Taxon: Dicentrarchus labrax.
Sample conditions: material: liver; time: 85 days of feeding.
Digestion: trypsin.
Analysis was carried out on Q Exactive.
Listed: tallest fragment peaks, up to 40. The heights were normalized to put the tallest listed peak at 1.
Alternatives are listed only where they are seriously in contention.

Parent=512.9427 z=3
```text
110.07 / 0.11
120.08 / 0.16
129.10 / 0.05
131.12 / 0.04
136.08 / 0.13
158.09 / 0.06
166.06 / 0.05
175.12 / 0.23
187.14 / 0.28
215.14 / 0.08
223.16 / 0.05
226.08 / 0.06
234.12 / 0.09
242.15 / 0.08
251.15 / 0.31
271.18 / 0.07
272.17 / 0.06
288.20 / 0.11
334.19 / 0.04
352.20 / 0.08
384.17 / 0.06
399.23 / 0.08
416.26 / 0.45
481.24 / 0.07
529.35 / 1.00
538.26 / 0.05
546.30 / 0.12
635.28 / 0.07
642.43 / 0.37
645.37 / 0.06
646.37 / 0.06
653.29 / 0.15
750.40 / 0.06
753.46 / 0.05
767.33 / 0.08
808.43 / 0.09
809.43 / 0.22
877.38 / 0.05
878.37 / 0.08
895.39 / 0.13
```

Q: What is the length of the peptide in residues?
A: Residues: 13.

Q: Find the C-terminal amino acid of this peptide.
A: R, arginine.

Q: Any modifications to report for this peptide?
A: The answer is no.

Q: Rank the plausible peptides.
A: LHTEGDNQLIQLR
Posterior probability: 99%

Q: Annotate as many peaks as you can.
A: 175.12 = y(1), 288.20 = y(2), 416.26 = y(3), 529.35 = y(4), 642.43 = y(5), 251.15 = b(2), 352.20 = b(3), 481.24 = b(4), 538.26 = b(5), 653.29 = b(6), 767.33 = b(7), 384.17 = b(7)^2, 895.39 = b(8), 158.09 = y(1)-17, 271.18 = y(2)-17, 399.23 = y(3)-17, 753.46 = y(6)-17, 334.19 = b(3)-18, 635.28 = b(6)-18, 877.38 = b(8)-18, 878.37 = b(8)-17, 223.16 = a(2), 242.15 = QL internal, 110.07 = immonium H

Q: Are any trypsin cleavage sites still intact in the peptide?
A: No site was missed.